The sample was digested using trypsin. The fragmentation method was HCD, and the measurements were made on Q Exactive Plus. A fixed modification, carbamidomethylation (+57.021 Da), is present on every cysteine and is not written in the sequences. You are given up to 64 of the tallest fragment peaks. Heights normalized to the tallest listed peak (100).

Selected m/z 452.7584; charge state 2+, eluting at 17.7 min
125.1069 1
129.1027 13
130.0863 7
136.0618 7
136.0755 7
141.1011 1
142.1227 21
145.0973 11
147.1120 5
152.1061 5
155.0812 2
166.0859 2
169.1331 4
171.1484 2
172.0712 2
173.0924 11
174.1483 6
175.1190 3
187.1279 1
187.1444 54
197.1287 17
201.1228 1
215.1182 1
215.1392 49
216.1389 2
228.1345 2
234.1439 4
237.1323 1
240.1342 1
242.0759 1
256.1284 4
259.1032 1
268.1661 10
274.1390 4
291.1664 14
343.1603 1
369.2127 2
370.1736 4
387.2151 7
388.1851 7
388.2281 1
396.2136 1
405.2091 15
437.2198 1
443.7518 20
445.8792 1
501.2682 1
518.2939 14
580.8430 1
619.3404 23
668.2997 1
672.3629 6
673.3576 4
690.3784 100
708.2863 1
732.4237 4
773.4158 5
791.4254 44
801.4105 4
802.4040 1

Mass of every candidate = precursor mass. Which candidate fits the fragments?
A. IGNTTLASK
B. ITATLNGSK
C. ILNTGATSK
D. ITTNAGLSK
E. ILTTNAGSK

B = ITATLNGSK.

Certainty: 99%
Assignments: {"y1": 147.1120, "y2": 234.1439, "y3": 291.1664, "y4": 405.2091, "y5": 518.2939, "y6": 619.3404, "y7": 690.3784, "y8": 791.4254, "y8²⁺": 396.2136, "b2": 215.1392, "y1-H2O": 129.1027, "y1-NH3": 130.0863, "y3-NH3": 274.1390, "y4-NH3": 388.1851, "y5-NH3": 501.2682, "y7-H2O": 672.3629, "y7-NH3": 673.3576, "y8-H2O": 773.4158, "y8-H2O²⁺": 387.2151, "b2-H2O": 197.1287, "b3-H2O": 268.1661, "b4-H2O": 369.2127, "a2": 187.1444, "precursor-H2O²⁺": 443.7518, "TA-CO internal": 145.0973, "TA-H2O internal": 155.0812, "NG internal": 172.0712, "TA internal": 173.0924, "LN internal": 228.1345, "NGS internal": 259.1032}